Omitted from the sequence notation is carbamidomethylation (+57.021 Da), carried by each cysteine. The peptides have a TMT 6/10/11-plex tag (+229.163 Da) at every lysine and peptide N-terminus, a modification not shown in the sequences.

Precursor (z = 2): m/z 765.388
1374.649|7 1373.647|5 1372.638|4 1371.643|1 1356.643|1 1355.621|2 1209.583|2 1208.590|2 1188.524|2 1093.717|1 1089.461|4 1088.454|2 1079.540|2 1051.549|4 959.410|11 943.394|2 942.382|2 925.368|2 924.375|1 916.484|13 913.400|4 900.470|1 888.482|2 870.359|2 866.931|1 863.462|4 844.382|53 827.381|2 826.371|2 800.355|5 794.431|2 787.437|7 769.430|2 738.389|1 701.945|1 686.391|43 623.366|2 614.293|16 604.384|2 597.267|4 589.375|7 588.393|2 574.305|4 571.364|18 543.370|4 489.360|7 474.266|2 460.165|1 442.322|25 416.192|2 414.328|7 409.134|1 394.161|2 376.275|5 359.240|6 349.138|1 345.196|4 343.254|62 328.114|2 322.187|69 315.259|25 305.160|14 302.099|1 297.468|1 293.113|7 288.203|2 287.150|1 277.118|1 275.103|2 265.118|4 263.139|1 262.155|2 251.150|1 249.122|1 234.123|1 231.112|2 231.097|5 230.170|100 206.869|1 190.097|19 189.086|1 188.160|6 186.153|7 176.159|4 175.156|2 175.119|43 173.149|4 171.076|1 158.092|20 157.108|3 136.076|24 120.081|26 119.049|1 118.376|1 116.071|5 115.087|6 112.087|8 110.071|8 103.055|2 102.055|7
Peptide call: LVEN[Deamidated]TEYEFR
Probability correct: 0.99
Chemical formula: C66[13C]4H105N14[15N]O23 | Theoretical neutral mass: 1528.7612 Da | Cleavages seen: 9 of 9 | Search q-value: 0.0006 | Source protein: Titin (Ttn, A2ASS6) | Position in protein: 30397-30406 | Species: Mus musculus | Order not fixed by the main ion series: none
Peak assignments: 175.119 y_1 | 322.187 y_2 | 614.293 y_4 | 844.382 y_6 | 959.410 y_7 | 1088.454 y_8 | 343.254 b_1 | 442.322 b_2 | 571.364 b_3 | 686.391 b_4 | 787.437 b_5 | 916.484 b_6 | 1079.540 b_7 | 1208.590 b_8 | 157.108 y_1-H2O | 158.092 y_1-NH3 | 305.160 y_2-NH3 | 597.267 y_4-NH3 | 826.371 y_6-H2O | 942.382 y_7-NH3 | 769.430 b_5-H2O | 315.259 a_1 | 414.328 a_2 | 543.370 a_3 | 888.482 a_6 | 1051.549 a_7 | 231.097 int(TE) | 249.122 int(EF-CO) | 265.118 int(EY-CO) | 275.103 int(EY-H2O) | 277.118 int(EF) | 293.113 int(EY) | 394.161 int(TEY) | 102.055 imm E | 112.087 imm R-NH3 | 120.081 imm F | 136.076 imm Y | 230.170 whole tag | 827.381 y_6-H2O iso1 | 943.394 y_7-NH3 iso1 | 1209.583 b_8 iso1

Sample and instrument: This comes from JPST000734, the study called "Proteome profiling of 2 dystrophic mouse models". Organism: Mus musculus. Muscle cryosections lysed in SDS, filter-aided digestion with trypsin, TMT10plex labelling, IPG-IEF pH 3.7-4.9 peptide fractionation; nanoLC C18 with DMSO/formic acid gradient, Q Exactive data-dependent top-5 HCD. The proteins were cleaved with trypsin. Fragmentation by HCD; spectra measured on Q Exactive.